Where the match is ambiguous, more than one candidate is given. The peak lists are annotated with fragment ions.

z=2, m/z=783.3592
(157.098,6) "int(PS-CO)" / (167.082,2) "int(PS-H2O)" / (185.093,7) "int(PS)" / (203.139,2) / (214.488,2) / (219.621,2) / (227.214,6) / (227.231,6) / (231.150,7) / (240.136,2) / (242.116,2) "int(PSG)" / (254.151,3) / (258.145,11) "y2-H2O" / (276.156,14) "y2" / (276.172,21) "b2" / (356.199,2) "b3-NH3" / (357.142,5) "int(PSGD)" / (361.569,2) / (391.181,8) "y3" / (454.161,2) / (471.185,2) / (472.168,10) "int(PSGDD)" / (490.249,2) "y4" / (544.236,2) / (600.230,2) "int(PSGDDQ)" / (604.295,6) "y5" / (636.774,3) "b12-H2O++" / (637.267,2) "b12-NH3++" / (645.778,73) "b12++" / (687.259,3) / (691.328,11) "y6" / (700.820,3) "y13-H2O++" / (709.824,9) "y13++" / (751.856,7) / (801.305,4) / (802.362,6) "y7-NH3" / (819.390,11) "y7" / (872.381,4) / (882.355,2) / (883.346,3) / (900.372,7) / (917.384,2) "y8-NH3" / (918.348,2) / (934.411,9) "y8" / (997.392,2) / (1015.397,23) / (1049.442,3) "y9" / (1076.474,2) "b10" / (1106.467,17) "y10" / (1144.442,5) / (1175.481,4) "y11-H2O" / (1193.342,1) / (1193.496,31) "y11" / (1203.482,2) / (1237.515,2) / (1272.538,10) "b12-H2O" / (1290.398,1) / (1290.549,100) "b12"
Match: FKPSGDDQSNVDEK
Confidence: 99%
Chemical formula: C65H100N18O27
Error: +2.1 ppm
Source protein: Zinc finger protein 346 (znf346, A2RV29)
Position in protein: 100-113
Measured neutral mass: 1564.704 Da
Residues the ladder does not order: E13-K14

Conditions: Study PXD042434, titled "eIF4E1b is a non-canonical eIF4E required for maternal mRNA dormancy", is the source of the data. The biological material was derived from Danio rerio. Proteins were subjected to digestion with trypsin. The method of fragmentation was HCD.